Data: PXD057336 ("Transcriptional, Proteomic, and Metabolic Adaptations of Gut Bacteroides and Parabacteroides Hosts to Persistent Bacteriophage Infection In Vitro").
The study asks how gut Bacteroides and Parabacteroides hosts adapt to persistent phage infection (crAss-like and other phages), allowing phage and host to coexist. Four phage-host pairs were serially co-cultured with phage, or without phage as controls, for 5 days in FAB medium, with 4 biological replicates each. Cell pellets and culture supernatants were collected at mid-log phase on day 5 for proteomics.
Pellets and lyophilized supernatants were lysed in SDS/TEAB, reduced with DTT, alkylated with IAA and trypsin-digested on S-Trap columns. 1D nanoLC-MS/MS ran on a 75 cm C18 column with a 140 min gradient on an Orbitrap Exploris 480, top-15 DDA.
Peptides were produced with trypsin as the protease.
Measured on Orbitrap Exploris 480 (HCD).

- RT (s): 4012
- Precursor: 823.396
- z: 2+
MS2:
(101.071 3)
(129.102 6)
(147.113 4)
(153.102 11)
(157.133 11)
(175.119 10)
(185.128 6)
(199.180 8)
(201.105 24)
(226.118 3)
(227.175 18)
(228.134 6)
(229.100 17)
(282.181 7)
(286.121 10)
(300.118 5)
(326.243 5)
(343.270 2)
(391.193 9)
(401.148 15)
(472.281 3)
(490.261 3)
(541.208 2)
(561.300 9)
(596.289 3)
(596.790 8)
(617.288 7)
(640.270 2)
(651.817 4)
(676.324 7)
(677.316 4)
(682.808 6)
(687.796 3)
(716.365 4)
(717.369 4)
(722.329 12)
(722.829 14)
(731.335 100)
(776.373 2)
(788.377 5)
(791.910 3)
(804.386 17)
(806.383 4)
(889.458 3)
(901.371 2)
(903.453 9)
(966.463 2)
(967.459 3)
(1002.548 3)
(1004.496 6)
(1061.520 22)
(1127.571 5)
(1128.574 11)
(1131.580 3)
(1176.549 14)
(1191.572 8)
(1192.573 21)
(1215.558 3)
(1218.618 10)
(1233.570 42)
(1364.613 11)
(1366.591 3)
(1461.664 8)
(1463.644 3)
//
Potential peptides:
- ALPMGN[Deamidated]GTVQDAVTDR	99%
Modified residues: deamidation on N6
Theoretical neutral mass: 1644.7777 Da
Matched intensity: 68%
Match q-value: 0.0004
Measured neutral mass: 1644.777 Da
Order taken from the database: A1-L2, T14-D15
Matched peaks:
mz,ion
731.335,y14 2+
1233.570,y12
201.105,int(PM-CO)
1061.520,y10
804.386,y7
229.100,int(PM)
401.148,int(PMGN[Deamidated])
1176.549,y11
722.829,y14-H2O 2+ isotope
722.329,y14-H2O 2+
157.133,a2
1364.613,y13
286.121,int(PMG)
175.119,y1
561.300,y5
391.193,y3
903.453,y8
1461.664,y14
676.324,y6
617.288,y12 2+
282.181,b3
228.134,int(VQ)
682.808,y13 2+
185.128,b2
1004.496,y9
490.261,y4
101.071,imm Q
1215.558,y12-H2O